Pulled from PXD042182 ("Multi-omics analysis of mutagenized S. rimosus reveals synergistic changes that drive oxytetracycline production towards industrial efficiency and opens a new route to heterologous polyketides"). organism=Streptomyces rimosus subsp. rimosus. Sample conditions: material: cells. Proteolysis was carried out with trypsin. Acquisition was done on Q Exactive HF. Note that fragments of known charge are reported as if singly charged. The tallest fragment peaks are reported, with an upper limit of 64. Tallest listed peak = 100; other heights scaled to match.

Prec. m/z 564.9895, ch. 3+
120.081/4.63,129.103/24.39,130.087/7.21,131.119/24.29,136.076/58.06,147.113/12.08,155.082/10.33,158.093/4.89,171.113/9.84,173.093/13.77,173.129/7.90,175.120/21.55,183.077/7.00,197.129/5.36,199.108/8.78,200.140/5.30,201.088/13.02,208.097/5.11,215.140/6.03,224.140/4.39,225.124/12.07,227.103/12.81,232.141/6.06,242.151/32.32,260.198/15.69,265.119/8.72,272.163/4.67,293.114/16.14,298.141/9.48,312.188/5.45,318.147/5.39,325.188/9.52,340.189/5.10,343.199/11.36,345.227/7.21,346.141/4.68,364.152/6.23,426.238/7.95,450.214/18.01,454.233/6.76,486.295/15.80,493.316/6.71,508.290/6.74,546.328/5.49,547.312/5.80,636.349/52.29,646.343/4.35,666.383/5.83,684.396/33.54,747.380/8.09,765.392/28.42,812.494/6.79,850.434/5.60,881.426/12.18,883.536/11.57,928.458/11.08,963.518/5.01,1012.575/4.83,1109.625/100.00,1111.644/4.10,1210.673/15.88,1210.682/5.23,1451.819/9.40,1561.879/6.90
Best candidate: IQAGLTPEAKPTPELK
Confidence: firm, 99%
PTMs: none; Elemental formula: C76H129N19O24; Theoretical neutral mass: 1691.9458 Da; Precursor mass error: +0.5 ppm; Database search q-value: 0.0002; Protein match: Lysine--tRNA ligase (lysS, A0ABY3Z3N2); Location: 526-541
Peaks accounted for: 129.103 y1-H2O, 130.087 y1-NH3, 147.113 y1, 224.140 b2-H2O, 225.124 b2-NH3, 242.151 b2, 260.198 y2, 272.163 int(GLT), 298.141 int(PEA), 340.189 int(PEL), 343.199 int(AGLT), 426.238 int(PEAK), 486.295 y4, 666.383 y6-H2O, 684.396 y6, 812.494 y7, 883.536 y8, 1012.575 y9, 1109.625 y10, 1210.673 y11, 1451.819 y14, 1561.879 y15-H2O